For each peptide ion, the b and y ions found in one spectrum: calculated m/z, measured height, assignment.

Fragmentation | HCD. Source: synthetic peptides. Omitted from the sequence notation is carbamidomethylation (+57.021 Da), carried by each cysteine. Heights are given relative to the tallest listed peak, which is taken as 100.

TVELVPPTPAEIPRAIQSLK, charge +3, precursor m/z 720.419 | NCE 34
147.113[7] y1; 201.123[22] b2; 260.197[2] y2; 330.166[30] b3; 347.229[2] y3; 443.250[18] b4; 542.318[2] b5; 661.893[12] y12++;
712.417[4] y13++; 736.424[4] b7; 760.943[12] y14++; 809.470[100] y15++; 859.004[2] y16++; 912.562[3] y8; 1322.779[9] y12; 1423.827[3] y13;
1520.880[2] y14

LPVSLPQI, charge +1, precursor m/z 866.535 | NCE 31
211.144[12] b2; 260.160[7] y2; 310.213[10] b3; 357.213[100] y3; 397.245[37] b4; 470.297[7] y4; 510.329[17] b5; 735.440[2] b7;
753.451[3] y7

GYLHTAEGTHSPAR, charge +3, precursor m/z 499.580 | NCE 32
175.119[36] y1; 221.092[47] b2; 284.154[51] y5++; 343.209[69] y3; 363.188[26] y7++; 427.709[11] y8++; 430.241[100] y4; 463.228[24] y9++;
471.235[18] b4; 513.752[72] y10++; 534.249[11] b10++; 567.300[28] y5; 572.283[12] b5; 582.281[83] y11++; 638.823[18] y12++; 643.320[11] b6;
725.369[23] y7; 829.384[11] b8; 854.411[18] y8; 925.449[28] y9; 930.432[9] b9; 1026.496[26] y10

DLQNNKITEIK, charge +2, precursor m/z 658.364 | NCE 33
147.113[97] y1; 229.118[38] b2; 260.197[100] y2; 357.177[22] b3; 357.182[22] b6++; 389.239[13] y3; 413.725[1] b7++; 423.258[2] y7++;
464.248[4] b8++; 471.220[6] b4; 480.280[7] y8++; 490.287[47] y4; 528.770[2] b9++; 544.309[29] y9++; 585.263[11] b5; 600.851[25] y10++;
603.371[25] y5; 713.358[6] b6; 731.466[14] y6; 826.442[17] b7; 845.509[17] y7; 927.489[7] b8; 959.552[38] y8; 1056.532[22] b9;
1087.611[12] y9; 1169.616[3] b10

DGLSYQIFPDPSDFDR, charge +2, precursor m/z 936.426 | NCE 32
173.056[1] b2; 175.119[10] y1; 286.140[8] b3; 290.146[1] y2; 373.172[7] b4; 437.214[11] y3; 474.707[1] y8++; 536.235[2] b5;
548.241[1] y9++; 552.241[2] y4; 639.273[1] y5; 664.294[5] b6; 736.326[100] y6; 777.378[4] b7; 851.353[3] y7; 924.446[1] b8;
948.406[38] y8; 1095.474[33] y9; 1208.558[14] y10; 1320.611[2] b12; 1336.617[5] y11; 1499.680[2] y12; 1586.712[1] y13

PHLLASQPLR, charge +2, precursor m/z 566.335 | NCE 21
175.119[3] y1; 235.119[100] b2; 348.203[23] b3; 385.256[11] y3; 461.287[18] b4; 513.314[3] y4; 517.809[45] y9++; 532.324[15] b5;
600.346[22] y5; 671.383[32] y6; 747.415[9] b7; 784.468[54] y7; 897.552[74] y8

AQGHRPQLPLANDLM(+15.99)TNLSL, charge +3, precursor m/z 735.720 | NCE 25
110.071[20] immonium H; 132.102[21] y1; 200.103[10] b2; 219.134[65] y2; 388.202[7] b7++; 444.744[23] b8++; 493.270[10] b9++; 549.812[21] b10++;
550.284[23] b5; 585.331[27] b11++; 642.352[25] b12++; 699.865[82] b13++; 756.408[100] b14++; 775.396[6] b7; 807.428[7] y7; 829.925[75] b15++;
880.449[22] b16++; 888.480[32] b8; 937.471[98] b17++; 994.013[62] b18++; 1036.498[7] y9; 1037.529[17] b19++; 1098.617[8] b10

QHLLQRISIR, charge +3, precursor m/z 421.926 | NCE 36
175.119[40] y1; 266.125[3] b2; 288.203[4] y2; 322.714[5] y5++; 375.235[22] y3; 386.743[13] y6++; 443.285[62] y7++; 488.319[21] y4;
492.293[2] b4; 499.827[100] y8++; 545.330[1] b9++; 568.357[13] y9++

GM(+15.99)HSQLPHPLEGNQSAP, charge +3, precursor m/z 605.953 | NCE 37
116.071[100] y1; 187.108[14] y2; 205.064[3] b2; 335.652[1] b6++; 342.123[7] b3; 384.179[1] b7++; 429.155[5] b4; 452.708[10] b8++;
501.235[4] b9++; 525.254[1] y10++; 557.214[8] b5; 557.777[8] b10++; 622.298[12] b11++; 650.809[12] b12++; 670.298[15] b6; 707.830[12] b13++;
767.350[2] b7; 771.860[2] b14++; 904.409[10] b8; 1114.546[1] b10; 1243.589[1] b11; 1414.653[1] b13

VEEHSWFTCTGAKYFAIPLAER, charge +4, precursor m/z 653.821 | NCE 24
175.119[4] y1; 229.118[2] b2; 293.171[71] y5++; 349.713[1] y6++; 375.199[10] y3; 488.283[11] y4; 566.628[5] y15+++; 585.336[100] y5;
668.375[4] y12++; 718.898[4] y13++; 768.331[4] b6; 798.914[5] y14++; 848.875[5] b14++; 915.400[5] b7; 922.409[7] b15++; 957.928[39] b16++;
1014.470[13] b17++; 1016.447[3] b8; 1405.584[4] b12

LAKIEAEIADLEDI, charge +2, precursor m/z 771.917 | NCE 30
132.102[32] y1; 247.129[76] y2; 376.171[12] y3; 426.307[25] b4; 470.279[9] b9++; 527.793[50] b10++; 555.350[29] b5; 755.430[67] b7;
868.514[47] b8; 939.551[34] b9; 1054.578[100] b10; 1167.662[27] b11; 1296.705[14] b12